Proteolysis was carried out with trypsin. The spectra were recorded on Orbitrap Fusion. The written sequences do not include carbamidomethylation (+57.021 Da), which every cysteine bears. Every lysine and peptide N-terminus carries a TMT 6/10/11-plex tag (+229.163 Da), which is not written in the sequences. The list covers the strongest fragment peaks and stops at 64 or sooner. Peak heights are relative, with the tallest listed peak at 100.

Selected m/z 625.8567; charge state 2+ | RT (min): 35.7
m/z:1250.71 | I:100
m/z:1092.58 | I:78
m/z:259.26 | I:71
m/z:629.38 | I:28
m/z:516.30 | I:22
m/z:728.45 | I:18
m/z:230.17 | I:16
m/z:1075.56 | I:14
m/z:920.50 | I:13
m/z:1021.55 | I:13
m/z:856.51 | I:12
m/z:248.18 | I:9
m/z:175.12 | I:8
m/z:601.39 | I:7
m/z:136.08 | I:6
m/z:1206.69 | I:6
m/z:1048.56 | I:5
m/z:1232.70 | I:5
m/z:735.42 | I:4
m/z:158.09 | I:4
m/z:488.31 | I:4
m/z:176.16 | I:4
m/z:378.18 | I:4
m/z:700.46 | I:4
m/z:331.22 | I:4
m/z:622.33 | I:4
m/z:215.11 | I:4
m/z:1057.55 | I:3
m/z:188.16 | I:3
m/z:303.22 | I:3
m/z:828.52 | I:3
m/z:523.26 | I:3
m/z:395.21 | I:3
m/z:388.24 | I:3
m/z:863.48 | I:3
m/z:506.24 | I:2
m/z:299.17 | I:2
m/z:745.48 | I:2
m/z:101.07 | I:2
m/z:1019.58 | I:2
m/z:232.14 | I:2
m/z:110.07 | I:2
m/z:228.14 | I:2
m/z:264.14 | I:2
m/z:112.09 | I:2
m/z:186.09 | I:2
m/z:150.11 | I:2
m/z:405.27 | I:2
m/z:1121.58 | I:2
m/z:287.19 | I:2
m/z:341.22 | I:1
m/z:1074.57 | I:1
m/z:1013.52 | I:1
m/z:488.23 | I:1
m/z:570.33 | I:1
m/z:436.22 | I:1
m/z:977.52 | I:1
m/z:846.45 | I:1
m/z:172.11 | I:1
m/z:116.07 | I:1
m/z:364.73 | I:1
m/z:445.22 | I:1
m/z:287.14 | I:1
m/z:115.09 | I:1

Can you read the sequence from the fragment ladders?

From precursor m/z 625.8567 and charge 2+, the neutral mass comes to 1249.699 Da.

The y series goes from the C-terminus, and its starting value is water plus a proton (19.018):
y1 175.12: +156.10 = R
y2 232.14: +57.02 = G
y3 395.21: +163.07 = Y
y4 523.26: +128.05 = Q
y5 622.33: +99.07 = V
y6 735.42: +113.09 = L/I
y7 863.48: +128.06 = Q
y8 920.50: +57.02 = G
How far from the last y ion to MH+? 330.21 = T with the terminal +229.16

b ladder as read from the N-terminus, with a proton (1.007) as the base:
b1 331.22: +330.21 = T with the terminal +229.16
b2 388.24: +57.02 = G
b3 516.30: +128.06 = Q
b4 629.38: +113.08 = L/I
b5 728.45: +99.07 = V
b6 856.51: +128.06 = Q
b7 1019.58: +163.07 = Y
From the last b ion up to MH+ less water: 213.12 = a gap (could be G + R, or N + V, in either order)

The matched peptide reads TGQLVQYGR and has a calculated mass of 1249.698 Da. The steps do not tell L from I, so the letters chosen there are not shown by the ladders.

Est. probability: 99%
Fragment assignments: {"175.12": "y1+", "232.14": "y2+", "395.21": "y3+", "523.26": "y4+", "622.33": "y5+", "735.42": "y6+", "863.48": "y7+", "920.50": "y8+", "331.22": "b1+", "388.24": "b2+", "516.30": "b3+", "629.38": "b4+", "728.45": "b5+", "856.51": "b6+", "1019.58": "b7+", "158.09": "y1-NH3+", "215.11": "y2-NH3+", "378.18": "y3-NH3+", "506.24": "y4-NH3+", "846.45": "y7-NH3+", "303.22": "a1+", "488.31": "a3+", "601.39": "a4+", "700.46": "a5+", "828.52": "a6+", "1250.71": "precursor+", "299.17": "internal GQL", "341.22": "internal QLV", "101.07": "imm. Q", "112.09": "imm. R-NH3", "136.08": "imm. Y", "230.17": "whole tag"}